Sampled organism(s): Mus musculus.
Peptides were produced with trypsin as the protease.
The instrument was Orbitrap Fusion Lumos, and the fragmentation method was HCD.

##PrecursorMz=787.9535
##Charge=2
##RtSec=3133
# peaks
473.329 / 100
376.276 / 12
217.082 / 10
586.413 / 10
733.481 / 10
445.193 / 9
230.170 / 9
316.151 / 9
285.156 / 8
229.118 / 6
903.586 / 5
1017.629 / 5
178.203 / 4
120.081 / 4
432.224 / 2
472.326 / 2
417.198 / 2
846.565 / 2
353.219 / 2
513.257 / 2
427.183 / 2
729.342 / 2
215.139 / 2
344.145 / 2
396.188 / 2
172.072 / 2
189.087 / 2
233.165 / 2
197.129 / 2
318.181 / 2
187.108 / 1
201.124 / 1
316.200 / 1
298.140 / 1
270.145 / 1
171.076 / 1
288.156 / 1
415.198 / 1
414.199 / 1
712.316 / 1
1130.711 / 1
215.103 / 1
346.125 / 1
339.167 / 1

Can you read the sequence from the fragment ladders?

Precursor record: m/z 787.9535 | charge 2+ | neutral mass 1573.892 Da.

y series, C-terminal end first, starting from the mass of water plus a proton (19.018):
y1 376.276: +357.258 = K(+229.16)
y2 473.329: +97.053 = P
y3 586.413: +113.084 = L/I
y4 733.481: +147.068 = F
y5 846.565: +113.084 = L/I
y6 903.586: +57.021 = G
y7 1017.629: +114.043 = N
y8 1130.711: +113.082 = L/I
From: last y ion; to: whole peptide (MH+); difference: 444.19 = a gap that this step does not resolve

b ions in order from the N-terminus, measured from a proton (1.007):
b2 217.082: +216.075 = a gap consistent with D + T, or E + S
b3 316.151: +99.069 = V
b4 445.193: +129.042 = E
b(n) 729.342: +284.149 = a gap consistent with Q + R

Reading, N- to C-terminus: (216.075 Da)VELNGLFLPK[TMT6plex] (unresolved stretches are given as masses). Read L as L or I.

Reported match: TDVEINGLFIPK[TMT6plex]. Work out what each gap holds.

TD weighs 216.075, for the gap of 216.075.
Calculated mass 1573.892 Da; observed 1573.892 Da.

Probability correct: 0.99
Peaks accounted for: {"y2": 473.329, "y1": 376.276, "b2": 217.082, "y3": 586.413, "y4": 733.481, "b4": 445.193, "intact tag": 230.170, "b3": 316.151, "internal ING": 285.156, "internal VE": 229.118, "y6": 903.586, "y7": 1017.629, "immonium F": 120.081, "internal NGLF": 432.224, "a4": 417.198, "y5": 846.565, "b4-H2O": 427.183, "b7": 729.342, "internal DVE": 344.145, "internal NG": 172.072, "a2": 189.087, "internal GLF": 318.181, "internal DV-CO": 187.108, "internal VE-CO": 201.124, "b3-H2O": 298.140, "a3": 288.156, "internal EING": 414.199, "b7-NH3": 712.316, "y8": 1130.711, "internal DV": 215.103}